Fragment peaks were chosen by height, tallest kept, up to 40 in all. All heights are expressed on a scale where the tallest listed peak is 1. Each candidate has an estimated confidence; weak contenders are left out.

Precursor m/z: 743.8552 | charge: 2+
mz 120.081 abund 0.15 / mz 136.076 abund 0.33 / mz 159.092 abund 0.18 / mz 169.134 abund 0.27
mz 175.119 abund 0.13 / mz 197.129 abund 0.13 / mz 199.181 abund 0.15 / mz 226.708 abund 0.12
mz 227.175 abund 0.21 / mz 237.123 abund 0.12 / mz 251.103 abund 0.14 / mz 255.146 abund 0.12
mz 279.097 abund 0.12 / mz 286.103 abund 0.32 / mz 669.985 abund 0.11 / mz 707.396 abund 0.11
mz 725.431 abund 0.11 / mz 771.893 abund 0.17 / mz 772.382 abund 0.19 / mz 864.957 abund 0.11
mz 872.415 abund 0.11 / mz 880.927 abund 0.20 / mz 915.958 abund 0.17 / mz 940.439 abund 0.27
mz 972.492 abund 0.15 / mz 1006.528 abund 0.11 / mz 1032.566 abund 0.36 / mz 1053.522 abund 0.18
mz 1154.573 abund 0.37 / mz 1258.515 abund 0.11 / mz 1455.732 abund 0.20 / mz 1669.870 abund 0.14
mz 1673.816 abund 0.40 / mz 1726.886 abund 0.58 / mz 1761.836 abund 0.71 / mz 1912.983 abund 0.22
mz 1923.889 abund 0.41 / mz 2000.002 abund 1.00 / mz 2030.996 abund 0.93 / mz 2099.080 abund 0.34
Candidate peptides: {"DYMAEGLIFNWK": "90%"}
Elemental formula: C70H99N15O19S | Monoisotopic mass: 1485.6962 Da | Mass error: -0.3 ppm | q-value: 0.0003 | From protein: Phosphatidylinositol-3,5-bisphosphate 3-phosphatase MTMR14 (MTMR14, Q8NCE2) | Residues: 262-273
Peak annotations:
mz 120.081 abund 0.15 "imm(F)" / mz 136.076 abund 0.33 "imm(Y)" / mz 159.092 abund 0.18 "imm(W)" / mz 169.134 abund 0.27 "unknown"
mz 175.119 abund 0.13 "unknown" / mz 197.129 abund 0.13 "unknown" / mz 199.181 abund 0.15 "unknown" / mz 226.708 abund 0.12 "unknown"
mz 227.175 abund 0.21 "unknown" / mz 237.123 abund 0.12 "unknown" / mz 251.103 abund 0.14 "a2" / mz 255.146 abund 0.12 "unknown"
mz 279.097 abund 0.12 "b2" / mz 286.103 abund 0.32 "unknown" / mz 669.985 abund 0.11 "unknown" / mz 707.396 abund 0.11 "y5"
mz 725.431 abund 0.11 "unknown" / mz 771.893 abund 0.17 "unknown" / mz 772.382 abund 0.19 "unknown" / mz 864.957 abund 0.11 "unknown"
mz 872.415 abund 0.11 "unknown" / mz 880.927 abund 0.20 "unknown" / mz 915.958 abund 0.17 "unknown" / mz 940.439 abund 0.27 "unknown"
mz 972.492 abund 0.15 "unknown" / mz 1006.528 abund 0.11 "y8" / mz 1032.566 abund 0.36 "unknown" / mz 1053.522 abund 0.18 "unknown"
mz 1154.573 abund 0.37 "unknown" / mz 1258.515 abund 0.11 "unknown" / mz 1455.732 abund 0.20 "unknown" / mz 1669.870 abund 0.14 "unknown"
mz 1673.816 abund 0.40 "unknown" / mz 1726.886 abund 0.58 "unknown" / mz 1761.836 abund 0.71 "unknown" / mz 1912.983 abund 0.22 "unknown"
mz 1923.889 abund 0.41 "unknown" / mz 2000.002 abund 1.00 "unknown" / mz 2030.996 abund 0.93 "unknown" / mz 2099.080 abund 0.34 "unknown"

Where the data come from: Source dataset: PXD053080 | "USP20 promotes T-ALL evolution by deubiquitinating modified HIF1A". Species sampled: Homo sapiens. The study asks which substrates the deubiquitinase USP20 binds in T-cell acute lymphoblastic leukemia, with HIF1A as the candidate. Sample details: material: cell lysate immunoprecipitate; genotype: USP20-Flag overexpression; treatment: anti-Flag (USP20-Flag) pull-down. enzyme=trypsin. The spectra were recorded on Orbitrap Exploris 480. The software merged each recognised isotope cluster into one peak at charge 1.